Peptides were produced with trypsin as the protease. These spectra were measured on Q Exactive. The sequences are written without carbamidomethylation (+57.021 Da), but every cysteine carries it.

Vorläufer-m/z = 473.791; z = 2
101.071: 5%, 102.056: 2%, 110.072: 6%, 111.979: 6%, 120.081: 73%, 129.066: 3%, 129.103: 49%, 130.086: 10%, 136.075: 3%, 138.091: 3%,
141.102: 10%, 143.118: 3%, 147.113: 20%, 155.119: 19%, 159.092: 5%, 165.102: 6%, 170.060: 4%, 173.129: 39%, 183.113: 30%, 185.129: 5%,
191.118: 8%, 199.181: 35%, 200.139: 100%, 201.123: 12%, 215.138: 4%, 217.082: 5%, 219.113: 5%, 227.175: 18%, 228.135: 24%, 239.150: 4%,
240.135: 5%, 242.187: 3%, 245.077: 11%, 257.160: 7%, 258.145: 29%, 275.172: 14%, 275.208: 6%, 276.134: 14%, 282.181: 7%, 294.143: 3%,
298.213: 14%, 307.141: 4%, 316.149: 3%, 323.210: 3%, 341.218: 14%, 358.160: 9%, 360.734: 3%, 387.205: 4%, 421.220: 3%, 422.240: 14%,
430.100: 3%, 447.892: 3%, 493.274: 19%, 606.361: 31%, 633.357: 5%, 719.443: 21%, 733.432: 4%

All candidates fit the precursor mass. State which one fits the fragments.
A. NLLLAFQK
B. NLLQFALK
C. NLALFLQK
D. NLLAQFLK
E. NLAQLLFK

Option A, NLLLAFQK. b and y ions matched to peaks: 8 for A, 5 for B, 4 for C, 5 for D and 3 for E.

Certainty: confident, 99%
Marked peaks: 101.071 (imm. Q); 120.081 (imm. F); 129.103 (y1-H2O); 130.086 (y1-NH3); 147.113 (y1); 185.129 (internal LA); 191.118 (internal AF-CO); 199.181 (internal LL-CO); 200.139 (a2); 219.113 (internal AF); 227.175 (internal LL); 228.135 (b2); 257.160 (y2-H2O); 258.145 (y2-NH3); 275.172 (y2); 276.134 (internal FQ); 298.213 (internal LLA); 323.210 (b3-H2O); 341.218 (b3); 422.240 (y3); 493.274 (y4); 606.361 (y5); 719.443 (y6)